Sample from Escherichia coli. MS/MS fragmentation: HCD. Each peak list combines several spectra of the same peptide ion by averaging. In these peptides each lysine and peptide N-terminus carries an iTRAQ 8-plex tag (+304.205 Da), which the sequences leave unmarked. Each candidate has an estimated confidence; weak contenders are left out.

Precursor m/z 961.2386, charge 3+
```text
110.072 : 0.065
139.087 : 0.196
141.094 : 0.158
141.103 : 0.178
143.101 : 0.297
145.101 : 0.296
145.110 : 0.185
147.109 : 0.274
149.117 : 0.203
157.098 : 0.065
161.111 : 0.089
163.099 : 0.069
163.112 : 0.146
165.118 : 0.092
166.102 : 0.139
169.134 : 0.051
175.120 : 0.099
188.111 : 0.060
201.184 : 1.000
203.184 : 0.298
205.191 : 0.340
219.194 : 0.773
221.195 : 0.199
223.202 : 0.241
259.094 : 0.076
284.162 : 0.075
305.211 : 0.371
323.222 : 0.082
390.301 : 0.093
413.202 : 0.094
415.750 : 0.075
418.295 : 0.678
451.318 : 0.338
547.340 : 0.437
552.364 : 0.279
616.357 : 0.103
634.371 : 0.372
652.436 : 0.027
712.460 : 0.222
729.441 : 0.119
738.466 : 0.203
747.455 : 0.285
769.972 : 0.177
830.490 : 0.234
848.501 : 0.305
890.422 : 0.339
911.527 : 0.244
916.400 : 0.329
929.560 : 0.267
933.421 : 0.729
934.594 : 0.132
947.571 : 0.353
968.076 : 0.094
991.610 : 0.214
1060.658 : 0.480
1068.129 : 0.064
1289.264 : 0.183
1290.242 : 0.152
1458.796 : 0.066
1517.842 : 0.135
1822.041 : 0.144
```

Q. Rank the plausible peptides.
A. LESITVLPADDKGPVSVTK - almost certain

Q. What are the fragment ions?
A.
- b1, 418.295
- b7, 1060.658
- b2, 547.340
- b3, 634.371
- tag ion, 305.211
- b6, 947.571
- y1, 451.318
- b5, 848.501
- b4, 747.455
- y2, 552.364
- b6-H2O, 929.560
- y12^2, 911.527
- b5-H2O, 830.490
- y8^2, 712.460
- y7, 991.610
- y4, 738.466
- y9^2, 769.972
- y12, 1822.041
- y6, 934.594
- b4-H2O, 729.441
- b3-H2O, 616.357
- y13^2, 968.076
- a1, 390.301
- internal PVS, 284.162
- b11, 1458.796
- y15^2, 1068.129

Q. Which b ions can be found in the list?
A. b1, b2, b3, b4, b5, b6, b7 and b11.

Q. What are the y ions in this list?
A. y1, y2, y4, y6, y7, y8, y9, y12, y13 and y15.

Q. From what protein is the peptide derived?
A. Valine--tRNA ligase (valS, P07118), residues 850 to 868.